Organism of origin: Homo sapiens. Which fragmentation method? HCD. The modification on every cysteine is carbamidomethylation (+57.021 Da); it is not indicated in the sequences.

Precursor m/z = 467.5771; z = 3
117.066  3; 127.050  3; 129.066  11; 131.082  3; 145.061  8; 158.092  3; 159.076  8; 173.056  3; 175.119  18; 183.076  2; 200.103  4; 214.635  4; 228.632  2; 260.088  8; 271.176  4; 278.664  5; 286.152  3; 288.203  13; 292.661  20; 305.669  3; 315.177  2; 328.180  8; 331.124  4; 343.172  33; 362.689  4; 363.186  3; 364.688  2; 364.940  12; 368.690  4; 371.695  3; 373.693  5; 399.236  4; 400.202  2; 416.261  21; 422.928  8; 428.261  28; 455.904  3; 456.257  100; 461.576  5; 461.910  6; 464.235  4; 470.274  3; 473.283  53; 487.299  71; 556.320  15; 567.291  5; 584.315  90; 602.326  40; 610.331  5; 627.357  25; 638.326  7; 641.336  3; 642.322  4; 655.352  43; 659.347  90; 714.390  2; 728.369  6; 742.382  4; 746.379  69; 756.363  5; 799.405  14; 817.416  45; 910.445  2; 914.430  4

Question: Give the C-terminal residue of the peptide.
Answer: Arginine, R.

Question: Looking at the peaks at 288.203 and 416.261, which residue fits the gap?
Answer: The peaks are 128.058 apart, matching glutamine (Q) with residue mass 128.059.

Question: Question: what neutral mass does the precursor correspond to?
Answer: 1399.709 Da, where the mass equals 3 times (m/z − 1.00728).

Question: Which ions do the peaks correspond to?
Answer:
ion	m/z
y1	175.119
y2	288.203
y3	416.261
y4	487.299
y5	602.326
y6	659.347
y7	746.379
y7 2+	373.693
y8	817.416
b2	286.152
b3	343.172
b4	456.257
b4 2+	228.632
b5	584.315
b5 2+	292.661
b6	655.352
b6 2+	328.180
b7	742.382
b7 2+	371.695
b8	799.405
b8 2+	400.202
b9	914.430
y1-NH3	158.092
y2-NH3	271.176
y3-NH3	399.236
y4-NH3	470.274
y6-H2O	641.336
y6-NH3	642.322
y7-H2O	728.369
y7-H2O 2+	364.688
y9-H2O 2+	464.235
b5-NH3	567.291
b6-NH3	638.326
b7-H2O 2+	362.689
b7-NH3 2+	363.186
a3	315.177
a4	428.261
a5	556.320
a6	627.357
a7	714.390
precursor-H2O 3+	461.576
internal SG-CO	117.066
internal SG-H2O	127.050
internal AS-CO	131.082
internal SG	145.061
internal AS	159.076
internal GD	173.056
internal QA	200.103
internal SGD	260.088
internal ASGD	331.124
precursor-H2O 3+ iso1	461.910

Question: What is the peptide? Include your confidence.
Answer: REGLQASGDAQLR 99%

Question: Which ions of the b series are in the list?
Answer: b2, b3, b4, b5, b6, b7, b8 and b9.